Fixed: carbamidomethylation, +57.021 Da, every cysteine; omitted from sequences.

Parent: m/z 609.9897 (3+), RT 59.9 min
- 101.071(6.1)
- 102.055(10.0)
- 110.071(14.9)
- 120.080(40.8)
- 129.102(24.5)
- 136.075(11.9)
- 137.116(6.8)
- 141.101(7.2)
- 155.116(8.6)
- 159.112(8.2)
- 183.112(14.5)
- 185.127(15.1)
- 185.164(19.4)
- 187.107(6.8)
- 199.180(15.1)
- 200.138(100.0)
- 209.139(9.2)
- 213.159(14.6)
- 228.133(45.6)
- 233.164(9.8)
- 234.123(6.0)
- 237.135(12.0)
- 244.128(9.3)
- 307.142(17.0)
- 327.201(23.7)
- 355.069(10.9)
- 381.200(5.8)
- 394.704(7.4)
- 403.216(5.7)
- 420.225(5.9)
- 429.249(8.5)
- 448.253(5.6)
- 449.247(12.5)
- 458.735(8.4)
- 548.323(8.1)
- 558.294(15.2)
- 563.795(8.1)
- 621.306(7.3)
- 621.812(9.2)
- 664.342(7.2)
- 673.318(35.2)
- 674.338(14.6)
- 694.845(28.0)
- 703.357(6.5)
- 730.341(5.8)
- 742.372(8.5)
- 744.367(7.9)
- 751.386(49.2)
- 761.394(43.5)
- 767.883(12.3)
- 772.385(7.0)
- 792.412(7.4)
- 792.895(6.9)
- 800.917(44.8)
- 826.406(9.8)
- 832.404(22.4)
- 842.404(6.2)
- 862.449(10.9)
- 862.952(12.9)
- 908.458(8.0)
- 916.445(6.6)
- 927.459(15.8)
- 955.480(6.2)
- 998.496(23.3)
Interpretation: NLVLFDKATYDKLCK
Estimated confidence: 99%
Could also be: none in contention
PTMs: only the fixed ones; Chemical formula: C83H134N20O24S; Calculated monoisotopic mass: 1826.9601 Da; Matched intensity: 54%; Backbone bonds with an ion: 11 of 14; From protein: Small ribosomal subunit protein eS25 (RPS25, P62851); Position in protein: 46-60; Observed mass: 1826.947 Da; Order taken from the database: N1-L2, Y10-D11, C14-K15
Matched peaks:
- 101.071(6.1) ?
- 102.055(10.0) ?
- 110.071(14.9) ?
- 120.080(40.8) imm(F)
- 129.102(24.5) y1-18
- 136.075(11.9) imm(Y)
- 137.116(6.8) ?
- 141.101(7.2) ?
- 155.116(8.6) ?
- 159.112(8.2) ?
- 183.112(14.5) ?
- 185.127(15.1) ?
- 185.164(19.4) internal-LV-28
- 187.107(6.8) ?
- 199.180(15.1) ?
- 200.138(100.0) a2
- 209.139(9.2) ?
- 213.159(14.6) internal-LV
- 228.133(45.6) b2
- 233.164(9.8) ?
- 234.123(6.0) ?
- 237.135(12.0) ?
- 244.128(9.3) internal-DK
- 307.142(17.0) y2
- 327.201(23.7) b3
- 355.069(10.9) ?
- 381.200(5.8) ?
- 394.704(7.4) ?
- 403.216(5.7) ?
- 420.225(5.9) y3
- 429.249(8.5) ?
- 448.253(5.6) ?
- 449.247(12.5) ?
- 458.735(8.4) ?
- 548.323(8.1) y4
- 558.294(15.2) ?
- 563.795(8.1) y9^2+
- 621.306(7.3) y10^2+
- 621.812(9.2) y10^2+ isotope
- 664.342(7.2) ?
- 673.318(35.2) ?
- 674.338(14.6) ?
- 694.845(28.0) y11^2+
- 703.357(6.5) ?
- 730.341(5.8) ?
- 742.372(8.5) y12-18^2+
- 744.367(7.9) ?
- 751.386(49.2) y12^2+
- 761.394(43.5) ?
- 767.883(12.3) ?
- 772.385(7.0) ?
- 792.412(7.4) y13-17^2+
- 792.895(6.9) ?
- 800.917(44.8) y13^2+
- 826.406(9.8) y6
- 832.404(22.4) ?
- 842.404(6.2) ?
- 862.449(10.9) ?
- 862.952(12.9) ?
- 908.458(8.0) ?
- 916.445(6.6) ?
- 927.459(15.8) y7
- 955.480(6.2) ?
- 998.496(23.3) y8

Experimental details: The sample was obtained from Homo sapiens. Tandem mass spectra were obtained by HCD.